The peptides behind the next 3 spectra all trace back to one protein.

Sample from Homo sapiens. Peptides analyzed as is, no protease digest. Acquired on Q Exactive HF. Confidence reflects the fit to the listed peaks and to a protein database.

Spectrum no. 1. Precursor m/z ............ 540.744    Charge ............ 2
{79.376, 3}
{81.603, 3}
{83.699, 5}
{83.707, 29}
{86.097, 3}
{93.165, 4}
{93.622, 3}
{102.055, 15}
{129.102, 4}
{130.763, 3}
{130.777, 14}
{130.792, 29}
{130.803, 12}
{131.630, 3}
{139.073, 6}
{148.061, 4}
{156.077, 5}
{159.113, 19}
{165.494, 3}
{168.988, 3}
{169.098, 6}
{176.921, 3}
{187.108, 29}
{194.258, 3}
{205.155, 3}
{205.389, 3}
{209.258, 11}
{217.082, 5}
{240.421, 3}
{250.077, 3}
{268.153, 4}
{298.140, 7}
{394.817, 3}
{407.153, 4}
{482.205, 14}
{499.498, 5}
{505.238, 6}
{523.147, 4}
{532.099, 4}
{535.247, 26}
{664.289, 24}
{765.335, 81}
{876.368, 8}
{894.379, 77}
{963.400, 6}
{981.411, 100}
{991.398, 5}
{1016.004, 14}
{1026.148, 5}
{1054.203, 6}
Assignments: 102.06 E immonium, 148.06 y1, 159.11 a2, 169.10 b2-H2O, 187.11 b2, 217.08 y2-H2O, 298.14 b3-H2O, 482.21 y9-H2O²⁺, 535.25 y5, 664.29 y6, 765.34 y7, 876.37 y8-H2O, 894.38 y8, 963.40 y9-H2O, 981.41 y9
Candidate sequences:
1. VSETESRGSE, 99%

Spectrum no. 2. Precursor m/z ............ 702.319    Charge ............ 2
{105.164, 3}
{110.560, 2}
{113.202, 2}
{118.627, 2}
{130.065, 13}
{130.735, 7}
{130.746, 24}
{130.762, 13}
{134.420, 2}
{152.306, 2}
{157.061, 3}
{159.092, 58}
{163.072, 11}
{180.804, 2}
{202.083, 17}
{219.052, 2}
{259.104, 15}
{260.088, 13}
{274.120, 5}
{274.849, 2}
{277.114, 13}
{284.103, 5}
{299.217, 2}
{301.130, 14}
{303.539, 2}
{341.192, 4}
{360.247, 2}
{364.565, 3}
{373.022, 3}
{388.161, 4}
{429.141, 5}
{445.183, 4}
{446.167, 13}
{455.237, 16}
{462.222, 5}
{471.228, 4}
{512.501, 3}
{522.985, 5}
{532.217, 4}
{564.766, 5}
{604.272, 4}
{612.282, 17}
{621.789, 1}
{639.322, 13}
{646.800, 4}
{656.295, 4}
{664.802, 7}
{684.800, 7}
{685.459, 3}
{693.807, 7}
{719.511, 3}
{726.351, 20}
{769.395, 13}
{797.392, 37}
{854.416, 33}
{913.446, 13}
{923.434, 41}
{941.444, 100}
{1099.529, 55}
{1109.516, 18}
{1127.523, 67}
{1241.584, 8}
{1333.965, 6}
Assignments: 159.09 W immonium, 163.07 y2, 202.08 internal-NS, 259.10 y3-H2O, 260.09 y3-NH3, 274.12 internal-SW, 277.11 y3, 301.13 internal-WN, 341.19 b3, 388.16 internal-SWN, 445.18 y4-H2O, 446.17 y4-NH3, 455.24 b4, 462.22 b10-H2O²⁺, 471.23 b10²⁺, 532.22 y5-H2O, 612.28 b12-H2O²⁺, 639.32 b6, 656.30 b13-NH3²⁺, 664.80 b13²⁺, 693.81 prec-NH3²⁺, 726.35 b7, 769.40 a8, 797.39 b8, 854.42 b9, 913.45 a10, 923.43 b10-H2O, 941.44 b10, 1099.53 a11, 1109.52 b11-H2O, 1127.52 b11
Candidate sequences:
1. SPRNPSSAGSWNSG, 99%

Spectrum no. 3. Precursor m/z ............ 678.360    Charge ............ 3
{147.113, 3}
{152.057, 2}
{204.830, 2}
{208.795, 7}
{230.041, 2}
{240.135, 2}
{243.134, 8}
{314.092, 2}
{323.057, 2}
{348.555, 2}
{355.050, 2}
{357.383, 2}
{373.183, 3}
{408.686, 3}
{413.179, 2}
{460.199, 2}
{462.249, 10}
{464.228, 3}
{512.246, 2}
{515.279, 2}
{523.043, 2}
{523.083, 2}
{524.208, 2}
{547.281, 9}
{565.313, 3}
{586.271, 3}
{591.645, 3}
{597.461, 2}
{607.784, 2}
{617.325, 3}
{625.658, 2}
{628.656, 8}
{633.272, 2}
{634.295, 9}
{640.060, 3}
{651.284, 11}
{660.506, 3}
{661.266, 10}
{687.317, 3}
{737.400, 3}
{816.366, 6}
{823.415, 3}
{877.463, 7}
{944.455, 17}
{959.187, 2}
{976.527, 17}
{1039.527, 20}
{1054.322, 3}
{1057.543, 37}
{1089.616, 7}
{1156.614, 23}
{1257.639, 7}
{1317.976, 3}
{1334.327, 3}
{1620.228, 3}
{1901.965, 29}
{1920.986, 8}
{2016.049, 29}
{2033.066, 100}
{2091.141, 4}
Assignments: 243.13 y2-H2O, 408.69 b6²⁺, 586.27 b4, 687.32 b5, 816.37 b6, 877.46 y8, 944.46 b7, 976.53 y9, 1039.53 b8-H2O, 1057.54 b8, 1089.62 y10, 1156.61 b9, 1257.64 b10, 1901.97 b16, 2033.07 prec
Candidate sequences:
1. REYHTEKLVTSKGDKEL, 99%

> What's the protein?
Fibrinogen alpha chain (FGA, P02671).

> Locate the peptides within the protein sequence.
SPRNPSSAGSWNSG (285-298), REYHTEKLVTSKGDKEL (426-442), VSETESRGSE (541-550).

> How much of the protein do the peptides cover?
5% of the sequence (41 out of 866 residues).